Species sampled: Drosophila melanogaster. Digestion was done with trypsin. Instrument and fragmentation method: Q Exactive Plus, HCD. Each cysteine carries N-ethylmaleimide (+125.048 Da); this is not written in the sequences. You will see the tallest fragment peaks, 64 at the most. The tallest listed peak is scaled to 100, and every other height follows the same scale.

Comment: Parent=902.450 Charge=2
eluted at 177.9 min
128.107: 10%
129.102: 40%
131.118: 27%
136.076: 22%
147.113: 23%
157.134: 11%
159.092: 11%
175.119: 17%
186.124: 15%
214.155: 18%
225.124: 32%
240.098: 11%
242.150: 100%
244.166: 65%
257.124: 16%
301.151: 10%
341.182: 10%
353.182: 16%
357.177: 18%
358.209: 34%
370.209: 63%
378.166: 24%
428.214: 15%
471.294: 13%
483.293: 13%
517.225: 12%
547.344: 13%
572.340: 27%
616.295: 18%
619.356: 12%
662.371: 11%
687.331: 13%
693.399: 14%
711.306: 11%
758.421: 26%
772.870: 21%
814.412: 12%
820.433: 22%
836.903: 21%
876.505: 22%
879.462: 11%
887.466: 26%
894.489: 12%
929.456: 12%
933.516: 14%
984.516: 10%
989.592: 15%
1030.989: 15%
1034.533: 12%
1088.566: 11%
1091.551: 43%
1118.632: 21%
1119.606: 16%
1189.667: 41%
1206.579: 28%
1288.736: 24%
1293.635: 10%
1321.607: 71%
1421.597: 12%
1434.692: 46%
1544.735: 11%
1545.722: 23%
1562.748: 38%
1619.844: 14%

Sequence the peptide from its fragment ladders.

Neutral precursor mass: 1802.885 Da, from m/z 902.450 at charge 2+.

y ladder as read from the C-terminus, with water plus a proton (19.018) as the base:
y1 147.113: +128.095 = K
y2 244.166: +97.053 = P
y3 358.209: +114.043 = N
y4 471.294: +113.085 = L/I
y5 572.340: +101.046 = T
y6 758.421: +186.081 = W
y7 887.466: +129.045 = E
y8 1034.533: +147.067 = F
y9 1091.551: +57.018 = G
y10 1206.579: +115.028 = D
y11 1321.607: +115.028 = D
y12 1434.692: +113.085 = L/I
y13 1562.748: +128.056 = Q
From: last y ion; to: whole peptide (MH+); difference: 241.14 = possibly L/I + Q (order not shown)

The b ions, taken from the N-terminus, build up from a proton (1.007):
b2 242.150: +241.143 = possibly L/I + Q (order not shown)
b3 370.209: +128.059 = Q
b4 483.293: +113.084 = L/I

That gives [gap 241.143]QLDDGFEWTLNPK; these steps do not settle the rest. Mass does not tell L from I, so L stands for either.

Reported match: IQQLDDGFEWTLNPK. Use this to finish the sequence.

241.143 = IQ (calculated 241.143)
Peptide mass: 1802.884 Da (calculated).

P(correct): 99%
Ions assigned:
| m/z | ion |
|---|---|
| 147.11 | y1 |
| 244.17 | y2 |
| 358.21 | y3 |
| 471.29 | y4 |
| 572.34 | y5 |
| 758.42 | y6 |
| 887.47 | y7 |
| 1034.53 | y8 |
| 1091.55 | y9 |
| 1206.58 | y10 |
| 1321.61 | y11 |
| 1434.69 | y12 |
| 1562.75 | y13 |
| 242.15 | b2 |
| 370.21 | b3 |
| 483.29 | b4 |
| 129.10 | y1-18 |
| 341.18 | y3-17 |
| 1544.74 | y13-18 |
| 1545.72 | y13-17 |
| 772.87 | y13-18^2 |
| 836.90 | y14-18^2 |
| 225.12 | b2-17 |
| 353.18 | b3-17 |
| 214.16 | a2 |
| 257.12 | internal QQ |
| 357.18 | internal QLD |
| 159.09 | imm. W |